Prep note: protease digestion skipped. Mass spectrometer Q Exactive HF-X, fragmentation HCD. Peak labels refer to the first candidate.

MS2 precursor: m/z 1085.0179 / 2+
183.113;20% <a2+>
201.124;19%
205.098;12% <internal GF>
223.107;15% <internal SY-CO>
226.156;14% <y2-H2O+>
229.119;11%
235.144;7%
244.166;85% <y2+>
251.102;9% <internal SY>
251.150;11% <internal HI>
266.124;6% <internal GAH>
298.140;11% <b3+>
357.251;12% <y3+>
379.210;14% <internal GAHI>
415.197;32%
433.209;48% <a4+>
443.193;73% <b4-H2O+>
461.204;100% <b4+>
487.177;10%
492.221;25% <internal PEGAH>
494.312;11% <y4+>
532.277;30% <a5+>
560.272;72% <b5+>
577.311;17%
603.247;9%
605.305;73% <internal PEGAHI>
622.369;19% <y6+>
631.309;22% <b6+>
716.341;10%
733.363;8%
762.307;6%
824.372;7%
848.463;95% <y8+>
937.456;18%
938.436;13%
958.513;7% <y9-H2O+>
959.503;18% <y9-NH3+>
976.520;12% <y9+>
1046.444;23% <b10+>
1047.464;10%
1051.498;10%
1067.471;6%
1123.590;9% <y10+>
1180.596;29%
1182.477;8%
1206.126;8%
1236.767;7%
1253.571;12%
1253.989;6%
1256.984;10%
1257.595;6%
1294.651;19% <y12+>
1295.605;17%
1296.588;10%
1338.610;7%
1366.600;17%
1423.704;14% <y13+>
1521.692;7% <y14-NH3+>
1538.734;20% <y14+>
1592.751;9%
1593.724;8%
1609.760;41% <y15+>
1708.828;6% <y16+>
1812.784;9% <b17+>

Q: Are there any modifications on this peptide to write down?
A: Reportable modification: yes; cyclisation to pyroglutamate on the N-terminus.

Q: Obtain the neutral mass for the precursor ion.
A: 2168.021 Da, where the mass equals 2 times (m/z − 1.00728).

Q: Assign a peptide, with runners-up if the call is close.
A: [Gln->pyro-Glu]-QVSYVADENGFQPEGAHIPK - firm

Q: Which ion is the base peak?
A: m/z 461.204, ion b4+, the first 4 residues (QVSY), charge 1+.

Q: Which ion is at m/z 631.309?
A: That peak, m/z 631.309, is b6+: the first 6 residues (QVSYVA), charge 1+.

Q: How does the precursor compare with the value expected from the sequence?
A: The calculated value is m/z 1085.0160, and the resulting error is +1.8 ppm.

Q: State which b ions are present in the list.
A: b3, b4, b5, b6, b10 and b17.